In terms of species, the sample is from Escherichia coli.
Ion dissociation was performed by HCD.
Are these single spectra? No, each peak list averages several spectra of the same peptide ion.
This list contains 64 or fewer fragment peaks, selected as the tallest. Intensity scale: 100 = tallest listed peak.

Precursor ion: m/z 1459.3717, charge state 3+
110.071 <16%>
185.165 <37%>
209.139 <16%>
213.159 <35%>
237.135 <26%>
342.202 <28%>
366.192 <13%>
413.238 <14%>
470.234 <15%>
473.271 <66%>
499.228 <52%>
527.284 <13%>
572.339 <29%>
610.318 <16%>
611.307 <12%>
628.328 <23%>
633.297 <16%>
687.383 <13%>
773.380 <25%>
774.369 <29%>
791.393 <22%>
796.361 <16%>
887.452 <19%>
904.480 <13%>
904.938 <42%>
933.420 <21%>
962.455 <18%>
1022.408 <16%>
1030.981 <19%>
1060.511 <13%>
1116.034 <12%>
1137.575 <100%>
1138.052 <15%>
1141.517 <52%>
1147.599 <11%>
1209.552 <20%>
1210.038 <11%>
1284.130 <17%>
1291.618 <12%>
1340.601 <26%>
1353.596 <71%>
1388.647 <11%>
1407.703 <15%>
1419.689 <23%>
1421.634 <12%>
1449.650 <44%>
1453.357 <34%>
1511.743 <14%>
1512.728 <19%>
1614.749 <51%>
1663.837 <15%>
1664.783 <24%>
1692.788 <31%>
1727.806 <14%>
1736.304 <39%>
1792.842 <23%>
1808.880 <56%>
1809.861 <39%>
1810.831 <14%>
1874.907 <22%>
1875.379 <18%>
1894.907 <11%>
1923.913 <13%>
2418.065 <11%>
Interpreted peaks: 470.234 -> y(4), 633.297 -> y(5) +Y, 796.361 -> y(6) +Y, 933.420 -> y(7) +H, 1141.517 -> y(9) +AH, 1353.596 -> y(11) +PD, 1808.880 -> y(16), 904.938 -> y(16)^2, 1923.913 -> y(17) +N[Deamidated], 962.455 -> y(17)^2, 1030.981 -> y(18)^2 +H, 1116.034 -> y(20)^2 +AV, 1512.728 -> y(29)^2, 1614.749 -> y(31)^2 +GF, 1692.788 -> y(33)^2 +GV, 1736.304 -> y(34)^2 +S, 1388.647 -> y(40)^3, 213.159 -> b(2) +VI, 342.202 -> b(3) +E, 413.238 -> b(4) +A, 1449.650 -> y(12)-NH3, 1727.806 -> y(34)-NH3^2, 611.307 -> b(6)-H2O, 774.369 -> b(7)-H2O, 887.452 -> b(8)-H2O, 1664.783 -> b(17)-H2O, 185.165 -> a(2), 1453.357 -> precursor-H2O^3, 209.139 -> internal VH-CO, 237.135 -> internal VH, 110.071 -> immonium H, 1809.861 -> y(16)+i
Possible sequences: {"VIEAN[Deamidated]TYLSGVGFESGGLAAAHAVHN[Deamidated]GLTAIPDAHHYYHGEK": 0.90}
PTMs: deamidation on N5 and deamidation on N26
Explained intensity: 56%
Protein match: Glycerol dehydrogenase (gldA, P0A9S5)
Residues: 233-274